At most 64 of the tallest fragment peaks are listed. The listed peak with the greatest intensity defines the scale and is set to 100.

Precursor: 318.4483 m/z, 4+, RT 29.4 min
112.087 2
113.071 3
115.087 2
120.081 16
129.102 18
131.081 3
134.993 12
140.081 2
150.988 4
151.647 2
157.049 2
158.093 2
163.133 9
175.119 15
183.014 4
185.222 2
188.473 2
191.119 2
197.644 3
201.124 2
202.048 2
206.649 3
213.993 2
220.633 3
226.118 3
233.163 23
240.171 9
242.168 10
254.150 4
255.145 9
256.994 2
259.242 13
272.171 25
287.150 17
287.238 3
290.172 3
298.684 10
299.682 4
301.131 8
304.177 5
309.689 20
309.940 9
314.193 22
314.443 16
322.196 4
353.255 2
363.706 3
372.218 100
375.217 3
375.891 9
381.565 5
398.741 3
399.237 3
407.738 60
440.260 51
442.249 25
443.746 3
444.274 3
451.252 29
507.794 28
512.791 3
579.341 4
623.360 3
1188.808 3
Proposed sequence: KKLSAFRPAPR
ID confidence: very high, 99%
Runners-up: none
Modified residues: none
Elemental formula: C58H99N19O13
Monoisotopic mass: 1269.7670 Da
Precursor mass error: -2.3 ppm
Matched intensity: 68%
Bonds covered: 9 of 10
Protein match: Pyrroline-5-carboxylate reductase 1, mitochondrial (PYCR1, P32322)
Location: 106-116
Species: Homo sapiens
Precursor neutral mass: 1269.764 Da
Ions assigned:
112.087 2 immonium R-NH3
113.071 3 unknown
115.087 2 unknown
120.081 16 immonium F
129.102 18 b2^2
131.081 3 unknown
134.993 12 unknown
140.081 2 unknown
150.988 4 unknown
151.647 2 unknown
157.049 2 unknown
158.093 2 y1-NH3
163.133 9 unknown
175.119 15 y1
183.014 4 unknown
185.222 2 unknown
188.473 2 unknown
191.119 2 unknown
197.644 3 unknown
201.124 2 LS internal
202.048 2 unknown
206.649 3 unknown
213.993 2 unknown
220.633 3 y4^2
226.118 3 unknown
233.163 23 unknown
240.171 9 b2-NH3
242.168 10 unknown
254.150 4 unknown
255.145 9 y2-NH3
256.994 2 unknown
259.242 13 unknown
272.171 25 y2
287.150 17 unknown
287.238 3 unknown
290.172 3 y5-NH3^2
298.684 10 y5^2
299.682 4 unknown
301.131 8 unknown
304.177 5 FR internal
309.689 20 unknown
309.940 9 unknown
314.193 22 prec-NH3^4
314.443 16 prec-NH3^4+i
322.196 4 unknown
353.255 2 b3-NH3
363.706 3 y6-NH3^2
372.218 100 y6^2
375.217 3 unknown
375.891 9 unknown
381.565 5 y10^3
398.741 3 unknown
399.237 3 unknown
407.738 60 y7^2
440.260 51 y4
442.249 25 y8-H2O^2
443.746 3 unknown
444.274 3 unknown
451.252 29 y8^2
507.794 28 y9^2
512.791 3 unknown
579.341 4 unknown
623.360 3 unknown
1188.808 3 unknown

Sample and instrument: The sample material stems from Homo sapiens. Fragmentation technique: HCD.